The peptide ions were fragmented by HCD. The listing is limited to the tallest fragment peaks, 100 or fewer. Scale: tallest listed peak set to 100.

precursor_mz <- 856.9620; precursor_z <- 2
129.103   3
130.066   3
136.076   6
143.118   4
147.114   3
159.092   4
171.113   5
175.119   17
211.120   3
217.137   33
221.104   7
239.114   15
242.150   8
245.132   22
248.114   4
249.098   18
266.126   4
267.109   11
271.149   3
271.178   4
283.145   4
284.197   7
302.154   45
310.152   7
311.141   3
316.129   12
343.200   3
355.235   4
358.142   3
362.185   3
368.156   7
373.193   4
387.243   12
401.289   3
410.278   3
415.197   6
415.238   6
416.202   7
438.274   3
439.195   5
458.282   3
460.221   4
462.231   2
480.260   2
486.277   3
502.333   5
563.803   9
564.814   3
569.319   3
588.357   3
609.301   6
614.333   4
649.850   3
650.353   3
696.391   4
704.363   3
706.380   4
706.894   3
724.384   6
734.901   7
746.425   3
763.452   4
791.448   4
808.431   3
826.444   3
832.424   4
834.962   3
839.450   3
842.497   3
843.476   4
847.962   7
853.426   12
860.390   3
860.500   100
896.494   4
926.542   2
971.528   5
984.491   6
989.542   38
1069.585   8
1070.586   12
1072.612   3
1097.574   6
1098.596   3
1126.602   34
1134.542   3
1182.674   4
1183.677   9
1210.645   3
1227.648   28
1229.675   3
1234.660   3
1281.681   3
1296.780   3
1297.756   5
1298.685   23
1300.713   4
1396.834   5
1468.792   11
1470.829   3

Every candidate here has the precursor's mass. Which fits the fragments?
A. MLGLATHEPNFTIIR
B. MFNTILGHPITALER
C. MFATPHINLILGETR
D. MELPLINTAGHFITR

Candidate A: MLGLATHEPNFTIIR. Matches among the b and y ions: 21 for A, 2 for B, 3 for C and 2 for D.

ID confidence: 0.99
Ions assigned: 860.50 = y7 | 302.15 = b3 | 989.54 = y8 | 1126.60 = y9 | 217.14 = a2 | 1227.65 = y10 | 1298.69 = y11 | 245.13 = b2 | 249.10 = HE-H2O internal | 175.12 = y1 | 239.11 = TH internal | 387.24 = a4 | 853.43 = b8 | 267.11 = HE internal | 1468.79 = y13 | 563.80 = y9²⁺ | 242.15 = GLA internal | 221.10 = TH-H2O internal | 368.16 = THE internal | 847.96 = precursor-H2O²⁺ | 734.90 = y13²⁺ | 310.15 = ATH internal | 284.20 = LGL internal | 724.38 = b7 | 415.24 = b4 | 171.11 = LG internal | 439.20 = ATHE internal | 971.53 = y8-H2O | 502.33 = y4 | 843.48 = y7-NH3 | 696.39 = a7 | 791.45 = y14²⁺ | 271.18 = y2-NH3 | 614.33 = y10²⁺ | 763.45 = y6 | 143.12 = LG-CO internal | 460.22 = PNFT internal | 355.24 = LGLA internal | 650.35 = y11²⁺ M+1 | 211.12 = TH-CO internal | 569.32 = b6-H2O | 842.50 = y7-H2O | 486.28 = b5 | 401.29 = y3 | 343.20 = GLAT internal | 704.36 = b13-H2O²⁺ | 458.28 = a5 | 746.43 = y6-NH3 | 649.85 = y11²⁺